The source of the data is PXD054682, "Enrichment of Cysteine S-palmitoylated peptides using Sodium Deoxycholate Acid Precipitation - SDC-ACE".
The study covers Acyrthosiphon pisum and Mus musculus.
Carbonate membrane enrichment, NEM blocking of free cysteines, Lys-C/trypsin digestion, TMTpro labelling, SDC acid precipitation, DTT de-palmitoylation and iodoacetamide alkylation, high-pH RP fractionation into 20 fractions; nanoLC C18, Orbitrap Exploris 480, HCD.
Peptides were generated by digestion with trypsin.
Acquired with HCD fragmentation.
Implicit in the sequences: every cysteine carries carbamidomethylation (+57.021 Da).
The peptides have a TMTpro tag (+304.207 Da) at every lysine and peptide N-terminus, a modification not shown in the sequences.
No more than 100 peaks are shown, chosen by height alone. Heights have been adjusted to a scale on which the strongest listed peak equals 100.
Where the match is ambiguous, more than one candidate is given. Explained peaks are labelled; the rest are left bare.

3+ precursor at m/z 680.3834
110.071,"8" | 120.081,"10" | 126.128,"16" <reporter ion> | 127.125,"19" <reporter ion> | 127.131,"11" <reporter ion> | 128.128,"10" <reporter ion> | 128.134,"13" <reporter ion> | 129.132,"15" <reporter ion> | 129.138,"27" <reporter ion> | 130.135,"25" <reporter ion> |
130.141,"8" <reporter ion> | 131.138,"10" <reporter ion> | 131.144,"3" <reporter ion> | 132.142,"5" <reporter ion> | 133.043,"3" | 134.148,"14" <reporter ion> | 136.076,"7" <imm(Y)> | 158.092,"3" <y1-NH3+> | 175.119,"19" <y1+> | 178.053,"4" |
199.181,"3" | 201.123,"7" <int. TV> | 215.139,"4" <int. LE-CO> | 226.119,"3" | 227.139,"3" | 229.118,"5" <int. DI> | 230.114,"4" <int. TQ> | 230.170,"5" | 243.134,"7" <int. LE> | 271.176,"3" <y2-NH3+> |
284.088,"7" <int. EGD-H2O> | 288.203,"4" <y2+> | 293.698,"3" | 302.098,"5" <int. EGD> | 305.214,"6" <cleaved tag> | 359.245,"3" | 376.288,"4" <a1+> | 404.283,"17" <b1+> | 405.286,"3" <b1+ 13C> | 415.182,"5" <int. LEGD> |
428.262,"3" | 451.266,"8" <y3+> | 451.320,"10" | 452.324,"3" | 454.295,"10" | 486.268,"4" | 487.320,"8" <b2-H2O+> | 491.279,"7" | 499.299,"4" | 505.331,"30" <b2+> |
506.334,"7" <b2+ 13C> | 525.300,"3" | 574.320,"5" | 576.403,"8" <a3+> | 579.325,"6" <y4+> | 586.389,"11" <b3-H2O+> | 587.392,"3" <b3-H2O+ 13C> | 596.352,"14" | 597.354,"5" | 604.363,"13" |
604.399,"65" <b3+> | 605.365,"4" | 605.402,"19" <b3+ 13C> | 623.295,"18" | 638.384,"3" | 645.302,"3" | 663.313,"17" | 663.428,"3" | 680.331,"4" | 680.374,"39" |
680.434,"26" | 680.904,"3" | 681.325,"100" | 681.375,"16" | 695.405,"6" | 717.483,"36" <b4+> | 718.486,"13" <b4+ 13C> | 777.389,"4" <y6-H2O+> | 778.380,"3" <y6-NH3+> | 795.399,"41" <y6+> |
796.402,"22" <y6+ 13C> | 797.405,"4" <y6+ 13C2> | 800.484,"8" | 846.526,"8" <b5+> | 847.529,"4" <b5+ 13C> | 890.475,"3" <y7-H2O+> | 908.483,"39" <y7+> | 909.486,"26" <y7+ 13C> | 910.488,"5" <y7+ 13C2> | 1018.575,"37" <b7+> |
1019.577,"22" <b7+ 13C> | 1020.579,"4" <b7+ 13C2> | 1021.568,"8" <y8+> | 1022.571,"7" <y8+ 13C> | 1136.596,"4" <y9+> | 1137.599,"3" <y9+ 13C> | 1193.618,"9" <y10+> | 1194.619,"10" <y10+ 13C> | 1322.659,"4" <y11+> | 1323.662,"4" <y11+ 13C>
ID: VTVLEGDILDTQYLR - confident, 99%
Modified residues: only the fixed ones
Elemental formula: C85[13C]7H152N20[15N]2O29
Residues whose order the peaks leave open: D10-T11